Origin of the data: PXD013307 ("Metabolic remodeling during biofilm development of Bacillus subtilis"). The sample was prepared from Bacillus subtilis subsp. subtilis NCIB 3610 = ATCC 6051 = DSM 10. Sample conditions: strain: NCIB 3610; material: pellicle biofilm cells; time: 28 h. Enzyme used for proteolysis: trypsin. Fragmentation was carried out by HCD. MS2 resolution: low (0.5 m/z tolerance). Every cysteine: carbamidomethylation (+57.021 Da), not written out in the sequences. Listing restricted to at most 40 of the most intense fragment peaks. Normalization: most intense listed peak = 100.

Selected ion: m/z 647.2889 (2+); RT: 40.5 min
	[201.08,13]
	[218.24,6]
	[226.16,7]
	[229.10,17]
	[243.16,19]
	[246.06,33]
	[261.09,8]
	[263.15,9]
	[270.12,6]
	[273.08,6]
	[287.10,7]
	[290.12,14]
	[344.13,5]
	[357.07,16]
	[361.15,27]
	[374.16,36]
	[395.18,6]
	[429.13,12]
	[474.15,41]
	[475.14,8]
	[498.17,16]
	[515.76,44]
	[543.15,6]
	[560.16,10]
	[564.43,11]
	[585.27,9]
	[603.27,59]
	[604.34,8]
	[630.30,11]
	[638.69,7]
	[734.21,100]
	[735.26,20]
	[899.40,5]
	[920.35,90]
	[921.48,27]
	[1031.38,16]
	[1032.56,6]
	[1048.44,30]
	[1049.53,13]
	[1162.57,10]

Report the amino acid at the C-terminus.
Arginine (R)

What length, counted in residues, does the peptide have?
10 amino acid residues.

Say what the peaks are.
y2: 290.12
y3: 361.15
y4: 474.15
y5: 603.27
y6: 734.21
y7: 920.35
y8: 1048.44
y9: 1162.57
b2: 246.06
b3: 374.16
b4: 560.16
y2-17: 273.08
y3-17: 344.13
y5-18: 585.27
y8-17: 1031.38
y8-18^2: 515.76
b2-17: 229.10
b3-17: 357.07
b4-17: 543.15
a2: 218.24
y4 M+1: 475.14
y5 M+1: 604.34
y6 M+1: 735.26
y7 M+1: 921.48
y8-17 M+1: 1032.56
y8 M+1: 1049.53

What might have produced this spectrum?
1. MNQWMELADR [confident]

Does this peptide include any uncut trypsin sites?
None present.